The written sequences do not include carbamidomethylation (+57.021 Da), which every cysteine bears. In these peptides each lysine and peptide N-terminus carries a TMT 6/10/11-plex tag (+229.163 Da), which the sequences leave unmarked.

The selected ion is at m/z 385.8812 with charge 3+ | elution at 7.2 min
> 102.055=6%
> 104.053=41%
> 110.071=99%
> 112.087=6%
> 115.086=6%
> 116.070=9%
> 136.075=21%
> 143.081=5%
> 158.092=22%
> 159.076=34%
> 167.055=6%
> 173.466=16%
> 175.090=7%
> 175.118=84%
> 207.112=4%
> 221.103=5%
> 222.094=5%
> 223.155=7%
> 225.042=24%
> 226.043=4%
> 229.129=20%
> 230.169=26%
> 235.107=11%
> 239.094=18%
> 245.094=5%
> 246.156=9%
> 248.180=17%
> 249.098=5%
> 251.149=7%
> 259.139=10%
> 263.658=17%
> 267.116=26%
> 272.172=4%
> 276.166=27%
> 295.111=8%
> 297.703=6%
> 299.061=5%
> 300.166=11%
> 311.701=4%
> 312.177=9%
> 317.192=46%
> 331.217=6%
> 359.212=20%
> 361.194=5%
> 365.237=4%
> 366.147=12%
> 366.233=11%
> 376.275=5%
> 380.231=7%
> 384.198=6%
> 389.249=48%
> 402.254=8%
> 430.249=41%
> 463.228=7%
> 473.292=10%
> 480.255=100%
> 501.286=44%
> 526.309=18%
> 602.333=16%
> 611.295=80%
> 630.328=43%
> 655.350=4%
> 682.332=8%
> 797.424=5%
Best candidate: EAAEHITR - 0.99
Formula: C46[13C]4H83N14[15N]O16
Precursor error: -2.5 ppm
Explained intensity: 49%
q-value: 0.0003
Species: Chaetomium thermophilum
Observed mass: 1154.622 Da
Stretches of unproven order: none
Assigned peaks: 102.055 = imm(E), 110.071 = imm(H), 112.087 = imm(R-17), 115.086 = internal AA-28, 143.081 = internal AA, 158.092 = y1-17, 175.118 = y1, 223.155 = internal HI-28, 230.169 = tag ion, 251.149 = internal HI, 259.139 = y2-17, 263.658 = y4(2+), 276.166 = y2, 331.217 = a1, 359.212 = b1, 384.198 = b5(2+), 389.249 = y3, 402.254 = a2, 430.249 = b2, 473.292 = a3, 501.286 = b3, 526.309 = y4, 602.333 = a4, 630.328 = b4, 655.350 = y5, 797.424 = y7

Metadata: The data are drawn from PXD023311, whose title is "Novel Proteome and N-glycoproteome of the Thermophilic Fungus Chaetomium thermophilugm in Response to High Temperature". The sample material stems from Thermochaetoides thermophila. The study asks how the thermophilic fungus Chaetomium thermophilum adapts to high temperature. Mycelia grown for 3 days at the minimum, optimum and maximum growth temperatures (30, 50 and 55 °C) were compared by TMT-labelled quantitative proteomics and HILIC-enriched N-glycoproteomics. Recorded for this sample: strain: CGMCC 3.17990; material: mycelium; medium: CCM medium; time: 3 days growth; temperature: 30, 50 and 55 °C mixed in one TMT set; fraction: 4. Digestion of the proteins employed trypsin. The spectra come from Q Exactive Plus, and fragmentation was by HCD.